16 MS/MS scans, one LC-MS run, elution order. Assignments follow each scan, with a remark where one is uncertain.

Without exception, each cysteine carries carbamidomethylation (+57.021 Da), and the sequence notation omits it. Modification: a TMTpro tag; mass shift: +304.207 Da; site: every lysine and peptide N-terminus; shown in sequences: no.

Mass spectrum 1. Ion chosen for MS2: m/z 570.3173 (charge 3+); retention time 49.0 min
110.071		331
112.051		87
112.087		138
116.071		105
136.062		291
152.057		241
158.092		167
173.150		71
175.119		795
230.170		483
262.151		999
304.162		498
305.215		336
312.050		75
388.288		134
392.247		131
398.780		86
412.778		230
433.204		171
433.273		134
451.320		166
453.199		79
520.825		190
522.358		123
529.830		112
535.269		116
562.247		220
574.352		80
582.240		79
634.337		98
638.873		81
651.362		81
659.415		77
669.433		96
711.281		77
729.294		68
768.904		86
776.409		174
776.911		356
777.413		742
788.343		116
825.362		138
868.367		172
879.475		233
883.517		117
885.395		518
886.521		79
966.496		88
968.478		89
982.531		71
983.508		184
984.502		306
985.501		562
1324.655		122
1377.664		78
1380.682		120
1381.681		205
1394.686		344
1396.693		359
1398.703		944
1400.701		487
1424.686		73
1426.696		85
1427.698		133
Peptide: SKPPEEEER [very strong]
Annotation: {"112.087": "R-NH3 immonium", "158.092": "y1-NH3", "175.119": "y1", "304.162": "y2", "305.215": "cleaved tag", "392.247": "b1", "412.778": "b2²⁺", "433.204": "y3", "453.199": "internal PPEE", "562.247": "y4", "574.352": "b5²⁺", "582.240": "internal PPEEE", "638.873": "b6²⁺", "711.281": "internal PPEEEE", "788.343": "y6", "868.367": "y7-NH3", "885.395": "y7"}

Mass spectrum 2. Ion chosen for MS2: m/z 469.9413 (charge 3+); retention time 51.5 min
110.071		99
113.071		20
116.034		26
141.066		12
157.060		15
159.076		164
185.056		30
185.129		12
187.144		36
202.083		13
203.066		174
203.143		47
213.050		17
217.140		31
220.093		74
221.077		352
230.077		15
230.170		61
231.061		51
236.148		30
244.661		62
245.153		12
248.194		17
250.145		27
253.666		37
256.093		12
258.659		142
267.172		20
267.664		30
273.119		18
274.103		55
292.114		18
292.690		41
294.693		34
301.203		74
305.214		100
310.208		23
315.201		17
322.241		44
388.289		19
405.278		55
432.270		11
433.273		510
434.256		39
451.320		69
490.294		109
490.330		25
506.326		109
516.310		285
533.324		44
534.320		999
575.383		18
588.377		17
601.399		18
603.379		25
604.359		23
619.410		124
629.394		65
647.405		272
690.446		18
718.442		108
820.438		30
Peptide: EVATDHK [strong]
Annotation: {"110.071": "H immonium", "294.693": "y2²⁺", "305.214": "cleaved tag", "434.256": "b1", "451.320": "y1", "533.324": "b2", "588.377": "y2", "604.359": "b3", "820.438": "b5"}

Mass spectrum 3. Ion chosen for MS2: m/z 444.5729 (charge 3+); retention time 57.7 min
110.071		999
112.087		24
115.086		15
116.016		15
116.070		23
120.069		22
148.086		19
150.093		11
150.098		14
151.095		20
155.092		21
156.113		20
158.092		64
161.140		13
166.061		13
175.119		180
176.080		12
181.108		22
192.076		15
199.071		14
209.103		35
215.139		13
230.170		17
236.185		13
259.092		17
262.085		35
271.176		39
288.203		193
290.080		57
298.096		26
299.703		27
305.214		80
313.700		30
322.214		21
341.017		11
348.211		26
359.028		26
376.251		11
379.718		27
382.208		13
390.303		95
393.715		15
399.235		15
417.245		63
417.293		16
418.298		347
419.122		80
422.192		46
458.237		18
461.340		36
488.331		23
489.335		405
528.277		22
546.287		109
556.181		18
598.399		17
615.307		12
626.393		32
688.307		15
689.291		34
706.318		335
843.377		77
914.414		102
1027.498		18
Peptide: LAHCEELR [very strong]
Annotation: {"110.071": "H immonium", "112.087": "R-NH3 immonium", "158.092": "y1-NH3", "175.119": "y1", "181.108": "internal AH-CO", "209.103": "internal AH", "259.092": "internal EE", "262.085": "internal CE-CO", "271.176": "y2-NH3", "288.203": "y2", "290.080": "internal CE", "298.096": "internal HC", "305.214": "cleaved tag", "313.700": "b3²⁺", "390.303": "a1", "393.715": "b4²⁺", "399.235": "y3-H2O", "417.245": "y3", "418.298": "b1", "419.122": "internal CEE", "422.192": "y6²⁺", "458.237": "b5²⁺", "461.340": "a2", "489.335": "b2", "528.277": "y4-H2O", "546.287": "y4", "556.181": "internal HCEE", "598.399": "a3", "626.393": "b3", "688.307": "y5-H2O", "689.291": "y5-NH3", "706.318": "y5", "843.377": "y6", "914.414": "y7"}

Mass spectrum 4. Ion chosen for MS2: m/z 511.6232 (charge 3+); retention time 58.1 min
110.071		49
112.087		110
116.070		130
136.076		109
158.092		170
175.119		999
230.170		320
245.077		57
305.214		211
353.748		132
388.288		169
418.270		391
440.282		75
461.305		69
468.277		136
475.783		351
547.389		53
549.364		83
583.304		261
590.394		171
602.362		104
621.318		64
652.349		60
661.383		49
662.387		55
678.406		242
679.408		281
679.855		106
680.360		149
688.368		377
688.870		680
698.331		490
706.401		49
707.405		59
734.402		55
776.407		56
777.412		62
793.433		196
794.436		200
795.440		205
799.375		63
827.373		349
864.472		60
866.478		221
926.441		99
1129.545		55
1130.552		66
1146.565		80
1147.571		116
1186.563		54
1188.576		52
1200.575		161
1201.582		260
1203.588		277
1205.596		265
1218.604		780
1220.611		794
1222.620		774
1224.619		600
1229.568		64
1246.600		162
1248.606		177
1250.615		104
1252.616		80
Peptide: YDDEVKR [very strong]
Annotation: {"112.087": "R-NH3 immonium", "136.076": "Y immonium", "158.092": "y1-NH3", "175.119": "y1", "305.214": "cleaved tag", "353.748": "y3²⁺", "418.270": "y4²⁺", "440.282": "a1", "468.277": "b1", "475.783": "y5²⁺", "583.304": "b2", "590.394": "y2-NH3", "698.331": "b3", "799.375": "a4", "827.373": "b4", "926.441": "b5"}

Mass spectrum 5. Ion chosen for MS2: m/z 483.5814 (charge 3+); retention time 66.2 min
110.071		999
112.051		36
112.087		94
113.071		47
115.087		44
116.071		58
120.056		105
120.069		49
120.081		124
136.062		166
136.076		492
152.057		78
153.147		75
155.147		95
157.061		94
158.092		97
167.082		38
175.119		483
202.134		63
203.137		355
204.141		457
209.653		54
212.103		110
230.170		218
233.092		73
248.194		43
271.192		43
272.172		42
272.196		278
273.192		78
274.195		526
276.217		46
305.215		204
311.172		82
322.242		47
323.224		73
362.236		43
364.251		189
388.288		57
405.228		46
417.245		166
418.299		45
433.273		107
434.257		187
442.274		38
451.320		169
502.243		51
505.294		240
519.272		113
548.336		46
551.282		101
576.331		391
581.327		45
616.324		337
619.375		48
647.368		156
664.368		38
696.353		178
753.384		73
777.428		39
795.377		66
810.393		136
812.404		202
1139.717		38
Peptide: EFDHPNVMR [very strong]
Annotation: {"110.071": "H immonium", "112.087": "R-NH3 immonium", "120.081": "F immonium", "158.092": "y1-NH3", "175.119": "y1", "305.215": "cleaved tag", "311.172": "internal PNV", "405.228": "y3", "434.257": "b1", "502.243": "y4-NH3", "519.272": "y4", "581.327": "b2", "616.324": "y5", "696.353": "b3", "753.384": "y6"}

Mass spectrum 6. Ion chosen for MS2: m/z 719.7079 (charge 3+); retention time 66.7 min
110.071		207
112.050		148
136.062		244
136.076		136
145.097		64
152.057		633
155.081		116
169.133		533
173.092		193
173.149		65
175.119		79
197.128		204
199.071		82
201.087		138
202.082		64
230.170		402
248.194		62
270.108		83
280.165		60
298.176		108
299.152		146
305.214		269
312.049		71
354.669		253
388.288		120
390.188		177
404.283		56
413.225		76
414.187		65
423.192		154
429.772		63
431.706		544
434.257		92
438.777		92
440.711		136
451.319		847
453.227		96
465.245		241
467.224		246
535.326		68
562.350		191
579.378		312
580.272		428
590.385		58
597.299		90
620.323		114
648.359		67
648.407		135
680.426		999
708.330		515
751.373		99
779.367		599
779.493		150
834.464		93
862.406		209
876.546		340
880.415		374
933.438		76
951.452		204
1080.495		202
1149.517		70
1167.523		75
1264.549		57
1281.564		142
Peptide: CDQATAESNPVTQK [very strong]
Annotation: {"145.097": "internal AT-CO", "155.081": "internal AT-H2O", "169.133": "internal PV-CO", "173.092": "internal AT", "197.128": "internal PV", "201.087": "internal AE", "202.082": "internal SN", "280.165": "internal PVT-H2O", "298.176": "internal PVT", "305.214": "cleaved tag", "429.772": "y5-H2O²⁺", "438.777": "y5²⁺", "451.319": "y1", "465.245": "b1", "562.350": "y2-NH3", "579.378": "y2", "580.272": "b2", "680.426": "y3", "708.330": "b3", "751.373": "a4", "779.367": "b4", "779.493": "y4", "862.406": "b5-H2O", "876.546": "y5", "880.415": "b5", "933.438": "b6-H2O", "951.452": "b6", "1080.495": "b7", "1149.517": "b8-H2O", "1167.523": "b8", "1264.549": "b9-NH3", "1281.564": "b9"}

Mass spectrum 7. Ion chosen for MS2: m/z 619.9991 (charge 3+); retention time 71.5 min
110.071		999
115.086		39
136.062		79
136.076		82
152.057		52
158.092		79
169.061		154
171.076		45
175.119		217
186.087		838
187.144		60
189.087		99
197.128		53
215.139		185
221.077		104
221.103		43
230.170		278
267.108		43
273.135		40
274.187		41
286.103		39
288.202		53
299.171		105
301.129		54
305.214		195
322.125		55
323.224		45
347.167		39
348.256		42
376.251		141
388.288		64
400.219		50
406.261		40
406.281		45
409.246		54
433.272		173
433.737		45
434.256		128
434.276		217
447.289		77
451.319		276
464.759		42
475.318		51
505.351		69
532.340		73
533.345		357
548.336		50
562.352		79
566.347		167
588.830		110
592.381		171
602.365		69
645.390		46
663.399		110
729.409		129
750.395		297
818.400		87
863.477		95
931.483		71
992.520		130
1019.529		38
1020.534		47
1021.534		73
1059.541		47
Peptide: AATSDLEHYDK [very strong]
Annotation: {"110.071": "H immonium", "136.076": "Y immonium", "305.214": "cleaved tag", "348.256": "a1", "376.251": "b1", "433.737": "y4²⁺", "447.289": "b2", "451.319": "y1", "548.336": "b3", "566.347": "y2", "729.409": "y3", "750.395": "b5", "863.477": "b6", "992.520": "b7"}

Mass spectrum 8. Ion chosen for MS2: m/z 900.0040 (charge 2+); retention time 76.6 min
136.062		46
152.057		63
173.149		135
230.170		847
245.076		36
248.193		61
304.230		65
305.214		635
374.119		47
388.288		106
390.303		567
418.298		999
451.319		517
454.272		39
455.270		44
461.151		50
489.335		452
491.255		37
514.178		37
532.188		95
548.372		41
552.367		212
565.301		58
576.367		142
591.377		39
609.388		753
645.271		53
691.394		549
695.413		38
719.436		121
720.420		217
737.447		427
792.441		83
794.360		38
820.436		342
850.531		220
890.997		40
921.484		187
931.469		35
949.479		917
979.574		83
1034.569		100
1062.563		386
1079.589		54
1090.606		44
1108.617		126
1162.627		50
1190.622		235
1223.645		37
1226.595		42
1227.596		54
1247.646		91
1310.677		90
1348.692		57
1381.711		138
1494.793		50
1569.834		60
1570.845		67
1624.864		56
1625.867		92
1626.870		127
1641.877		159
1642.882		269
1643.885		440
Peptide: IASDEEIQGTK [very strong]
Annotation: {"245.076": "internal DE", "305.214": "cleaved tag", "374.119": "internal DEE", "390.303": "a1", "418.298": "b1", "451.319": "y1", "461.151": "internal SDEE", "489.335": "b2", "548.372": "a3", "552.367": "y2", "576.367": "b3", "591.377": "y3-H2O", "609.388": "y3", "691.394": "b4", "719.436": "y4-H2O", "720.420": "y4-NH3", "737.447": "y4", "792.441": "a5", "820.436": "b5", "850.531": "y5", "890.997": "precursor-H2O²⁺", "921.484": "a6", "931.469": "b6-H2O", "949.479": "b6", "979.574": "y6", "1034.569": "a7", "1062.563": "b7", "1090.606": "y7-H2O", "1108.617": "y7", "1162.627": "a8", "1190.622": "b8", "1223.645": "y8", "1247.646": "b9", "1310.677": "y9", "1348.692": "b10", "1381.711": "y10"}

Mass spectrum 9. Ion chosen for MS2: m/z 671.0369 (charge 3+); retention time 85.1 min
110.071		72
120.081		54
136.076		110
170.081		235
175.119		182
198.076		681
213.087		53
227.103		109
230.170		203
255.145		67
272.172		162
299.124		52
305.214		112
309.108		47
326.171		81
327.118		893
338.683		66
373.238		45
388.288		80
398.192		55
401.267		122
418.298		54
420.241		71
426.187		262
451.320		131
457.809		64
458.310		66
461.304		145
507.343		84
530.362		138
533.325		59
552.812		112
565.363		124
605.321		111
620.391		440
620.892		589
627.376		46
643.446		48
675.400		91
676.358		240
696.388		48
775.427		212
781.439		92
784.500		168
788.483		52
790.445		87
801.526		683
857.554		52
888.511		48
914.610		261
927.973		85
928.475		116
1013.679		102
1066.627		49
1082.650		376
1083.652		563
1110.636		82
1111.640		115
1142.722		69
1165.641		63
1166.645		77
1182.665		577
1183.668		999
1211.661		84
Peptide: DGQAVLENVSEGGK [strong]
Annotation: {"305.214": "cleaved tag", "420.241": "b1", "451.320": "y1", "565.363": "y3", "605.321": "b3", "676.358": "b4", "775.427": "b5", "781.439": "y5", "888.511": "b6"}

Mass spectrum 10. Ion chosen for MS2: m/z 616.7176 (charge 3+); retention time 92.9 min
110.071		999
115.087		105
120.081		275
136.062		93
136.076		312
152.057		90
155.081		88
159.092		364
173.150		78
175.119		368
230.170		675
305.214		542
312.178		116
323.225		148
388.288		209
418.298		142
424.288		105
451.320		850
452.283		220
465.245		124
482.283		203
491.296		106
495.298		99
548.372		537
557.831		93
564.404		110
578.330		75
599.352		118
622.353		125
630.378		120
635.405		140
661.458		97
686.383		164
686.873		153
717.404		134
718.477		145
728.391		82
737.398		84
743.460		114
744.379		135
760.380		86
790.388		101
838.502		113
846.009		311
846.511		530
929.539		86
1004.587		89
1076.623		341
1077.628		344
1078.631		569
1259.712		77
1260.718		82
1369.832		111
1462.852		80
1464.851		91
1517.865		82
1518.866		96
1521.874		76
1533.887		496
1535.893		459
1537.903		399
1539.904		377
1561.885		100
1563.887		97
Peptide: CIRPSVLGPLK [strong]
Annotation: {"305.214": "cleaved tag", "451.320": "y1", "465.245": "b1", "564.404": "y2", "578.330": "b2", "661.458": "y3", "717.404": "b3-NH3", "718.477": "y4"}

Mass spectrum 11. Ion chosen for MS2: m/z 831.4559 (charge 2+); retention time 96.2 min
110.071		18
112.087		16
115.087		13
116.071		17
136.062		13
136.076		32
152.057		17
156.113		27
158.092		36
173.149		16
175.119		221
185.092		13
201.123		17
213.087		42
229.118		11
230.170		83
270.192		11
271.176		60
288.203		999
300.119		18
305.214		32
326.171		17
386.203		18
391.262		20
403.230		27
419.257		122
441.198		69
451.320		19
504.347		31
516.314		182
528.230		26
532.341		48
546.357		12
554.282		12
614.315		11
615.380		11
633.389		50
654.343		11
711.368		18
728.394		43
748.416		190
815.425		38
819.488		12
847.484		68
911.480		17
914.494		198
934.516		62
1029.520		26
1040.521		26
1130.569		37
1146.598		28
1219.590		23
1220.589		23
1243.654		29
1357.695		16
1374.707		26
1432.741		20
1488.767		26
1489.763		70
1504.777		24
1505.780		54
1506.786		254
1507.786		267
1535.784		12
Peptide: NLTDVSPDLDIR [very strong]
Annotation: {"112.087": "R-NH3 immonium", "158.092": "y1-NH3", "175.119": "y1", "185.092": "internal SP", "201.123": "internal DL-CO", "213.087": "internal PD", "229.118": "internal DL", "270.192": "y2-H2O", "271.176": "y2-NH3", "288.203": "y2", "300.119": "internal SPD", "305.214": "cleaved tag", "326.171": "internal PDL", "386.203": "y3-NH3", "391.262": "a1", "403.230": "y3", "419.257": "b1", "441.198": "internal PDLD", "504.347": "a2", "516.314": "y4", "532.341": "b2", "554.282": "internal PDLDI", "614.315": "y5-NH3", "615.380": "b3-H2O", "633.389": "b3", "711.368": "y6-NH3", "728.394": "y6", "748.416": "b4", "815.425": "y7", "819.488": "a5", "847.484": "b5", "914.494": "y8", "934.516": "b6", "1029.520": "y9", "1130.569": "y10", "1146.598": "b8", "1243.654": "y11", "1374.707": "b10"}

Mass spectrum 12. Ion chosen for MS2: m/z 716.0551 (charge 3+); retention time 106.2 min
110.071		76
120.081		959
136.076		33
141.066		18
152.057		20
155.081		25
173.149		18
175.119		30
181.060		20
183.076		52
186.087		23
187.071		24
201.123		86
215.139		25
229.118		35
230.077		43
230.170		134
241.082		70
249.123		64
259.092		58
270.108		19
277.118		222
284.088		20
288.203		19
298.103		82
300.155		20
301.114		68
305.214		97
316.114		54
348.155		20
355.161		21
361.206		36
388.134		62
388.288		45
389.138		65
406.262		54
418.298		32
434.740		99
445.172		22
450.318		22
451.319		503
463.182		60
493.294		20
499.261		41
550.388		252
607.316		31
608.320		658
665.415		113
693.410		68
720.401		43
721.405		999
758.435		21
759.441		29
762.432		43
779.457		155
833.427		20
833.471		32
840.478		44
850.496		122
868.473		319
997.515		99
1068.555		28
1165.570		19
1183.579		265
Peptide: TSDIFEADIANDVK [very strong]
Annotation: {"120.081": "F immonium", "186.087": "internal AN", "187.071": "internal AD", "201.123": "internal DI-CO", "229.118": "internal DI", "230.077": "internal ND", "249.123": "internal FE-CO", "277.118": "internal FE", "298.103": "internal EAD-H2O", "300.155": "internal ADI", "301.114": "internal AND", "305.214": "cleaved tag", "316.114": "internal EAD", "348.155": "internal FEA", "406.262": "b1", "451.319": "y1", "463.182": "internal FEAD", "493.294": "b2", "550.388": "y2", "608.320": "b3", "665.415": "y3", "693.410": "a4", "721.405": "b4", "762.432": "y4-NH3", "779.457": "y4", "833.471": "y5-NH3", "840.478": "a5", "850.496": "y5", "868.473": "b5", "997.515": "b6", "1068.555": "b7", "1165.570": "b8-H2O", "1183.579": "b8"}

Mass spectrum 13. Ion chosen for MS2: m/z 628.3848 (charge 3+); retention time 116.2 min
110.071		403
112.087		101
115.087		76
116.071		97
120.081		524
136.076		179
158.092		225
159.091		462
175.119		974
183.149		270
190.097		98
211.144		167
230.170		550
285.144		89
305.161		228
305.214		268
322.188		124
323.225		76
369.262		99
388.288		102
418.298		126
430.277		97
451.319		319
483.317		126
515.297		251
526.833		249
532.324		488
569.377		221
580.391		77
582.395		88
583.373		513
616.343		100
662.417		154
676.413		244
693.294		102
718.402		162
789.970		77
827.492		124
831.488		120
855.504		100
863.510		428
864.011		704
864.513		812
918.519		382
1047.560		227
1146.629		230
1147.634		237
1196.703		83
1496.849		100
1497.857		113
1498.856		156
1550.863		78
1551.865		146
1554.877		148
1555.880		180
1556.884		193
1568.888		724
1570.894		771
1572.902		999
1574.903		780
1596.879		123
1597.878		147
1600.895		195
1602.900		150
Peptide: KVESLWPIFR [very strong]
Annotation: {"112.087": "R-NH3 immonium", "120.081": "F immonium", "158.092": "y1-NH3", "159.091": "W immonium", "175.119": "y1", "305.161": "y2-NH3", "305.214": "cleaved tag", "322.188": "y2", "369.262": "b1²⁺", "483.317": "b3²⁺", "515.297": "y4-NH3", "526.833": "b4²⁺", "532.324": "y4", "583.373": "b5²⁺", "676.413": "b6²⁺", "718.402": "y5", "831.488": "y6", "918.519": "y7", "1047.560": "y8", "1146.629": "y9", "1147.634": "y9 isotope"}

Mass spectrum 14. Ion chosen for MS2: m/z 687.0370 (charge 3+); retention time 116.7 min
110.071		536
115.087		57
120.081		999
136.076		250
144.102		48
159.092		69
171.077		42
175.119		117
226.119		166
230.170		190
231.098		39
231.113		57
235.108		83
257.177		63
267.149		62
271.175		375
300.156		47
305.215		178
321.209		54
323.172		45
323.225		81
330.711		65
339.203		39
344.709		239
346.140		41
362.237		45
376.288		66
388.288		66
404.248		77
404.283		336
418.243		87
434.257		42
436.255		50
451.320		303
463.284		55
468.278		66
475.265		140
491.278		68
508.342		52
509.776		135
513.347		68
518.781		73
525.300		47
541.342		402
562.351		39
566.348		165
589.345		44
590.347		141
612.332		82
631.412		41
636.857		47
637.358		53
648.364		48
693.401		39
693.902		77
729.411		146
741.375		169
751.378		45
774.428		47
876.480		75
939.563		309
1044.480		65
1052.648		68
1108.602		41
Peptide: VHFFNSFFYDK [very strong]
Annotation: {"110.071": "H immonium", "120.081": "F immonium", "136.076": "Y immonium", "235.108": "internal SF", "271.175": "b2²⁺", "305.215": "cleaved tag", "344.709": "b3²⁺", "376.288": "a1", "404.283": "b1", "418.243": "b4²⁺", "451.320": "y1", "475.265": "b5²⁺", "509.776": "b6-H2O²⁺", "513.347": "a2", "518.781": "b6²⁺", "541.342": "b2", "566.348": "y2", "729.411": "y3", "876.480": "y4"}

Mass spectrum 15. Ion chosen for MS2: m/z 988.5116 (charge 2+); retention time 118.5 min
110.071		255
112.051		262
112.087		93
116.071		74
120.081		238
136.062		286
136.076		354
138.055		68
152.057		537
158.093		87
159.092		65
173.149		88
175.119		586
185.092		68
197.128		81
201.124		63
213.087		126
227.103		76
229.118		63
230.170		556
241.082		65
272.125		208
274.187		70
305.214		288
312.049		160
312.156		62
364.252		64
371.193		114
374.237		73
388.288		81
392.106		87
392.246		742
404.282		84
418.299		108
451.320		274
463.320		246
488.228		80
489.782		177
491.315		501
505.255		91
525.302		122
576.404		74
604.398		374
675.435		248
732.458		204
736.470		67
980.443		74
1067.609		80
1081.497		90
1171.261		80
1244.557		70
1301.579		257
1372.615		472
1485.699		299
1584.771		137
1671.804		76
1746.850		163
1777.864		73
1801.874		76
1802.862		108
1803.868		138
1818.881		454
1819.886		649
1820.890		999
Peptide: SVIAGYTAMLCCAVR [very strong]
Annotation: {"112.087": "R-NH3 immonium", "136.076": "Y immonium", "158.093": "y1-NH3", "175.119": "y1", "274.187": "y2", "305.214": "cleaved tag", "364.252": "a1", "392.106": "internal CCA", "392.246": "b1", "463.320": "a2", "488.228": "y4-NH3", "491.315": "b2", "505.255": "y4", "576.404": "a3", "604.398": "b3", "675.435": "b4", "732.458": "b5", "980.443": "y8", "1067.609": "b8", "1081.497": "y9", "1244.557": "y10", "1301.579": "y11", "1372.615": "y12", "1485.699": "y13", "1584.771": "y14"}

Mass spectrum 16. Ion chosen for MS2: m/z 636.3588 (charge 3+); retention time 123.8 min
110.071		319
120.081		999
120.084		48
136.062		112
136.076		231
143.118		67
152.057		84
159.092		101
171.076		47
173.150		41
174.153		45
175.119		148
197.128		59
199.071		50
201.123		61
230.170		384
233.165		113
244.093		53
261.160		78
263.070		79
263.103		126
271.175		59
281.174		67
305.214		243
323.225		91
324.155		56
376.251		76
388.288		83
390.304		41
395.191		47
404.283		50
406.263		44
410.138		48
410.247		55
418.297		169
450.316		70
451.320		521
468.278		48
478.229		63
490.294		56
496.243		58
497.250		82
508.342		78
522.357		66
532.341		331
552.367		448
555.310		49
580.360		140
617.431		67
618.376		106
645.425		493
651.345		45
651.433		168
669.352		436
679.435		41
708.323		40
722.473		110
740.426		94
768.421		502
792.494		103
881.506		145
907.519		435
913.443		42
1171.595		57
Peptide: LNIFDMM[Oxidation]AVTK [weak] or LNIFDM[Oxidation]MAVTK [weak]
Annotation for the first candidate: {"120.081": "F immonium", "201.123": "internal VT", "233.165": "internal IF-CO", "261.160": "internal IF", "263.103": "internal FD", "305.214": "cleaved tag", "390.304": "a1", "418.297": "b1", "451.320": "y1", "532.341": "b2", "552.367": "y2", "617.431": "a3", "645.425": "b3", "651.433": "y3", "722.473": "y4", "792.494": "b4", "907.519": "b5"}

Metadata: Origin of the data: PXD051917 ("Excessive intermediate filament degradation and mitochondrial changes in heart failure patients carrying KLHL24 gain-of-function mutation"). The sample under study is from Homo sapiens. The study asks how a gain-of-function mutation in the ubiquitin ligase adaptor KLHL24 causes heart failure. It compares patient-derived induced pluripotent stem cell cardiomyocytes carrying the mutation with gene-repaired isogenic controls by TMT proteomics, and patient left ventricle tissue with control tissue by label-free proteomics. The digesting enzyme was trypsin. Which instrument and fragmentation? Orbitrap Exploris 480 and HCD.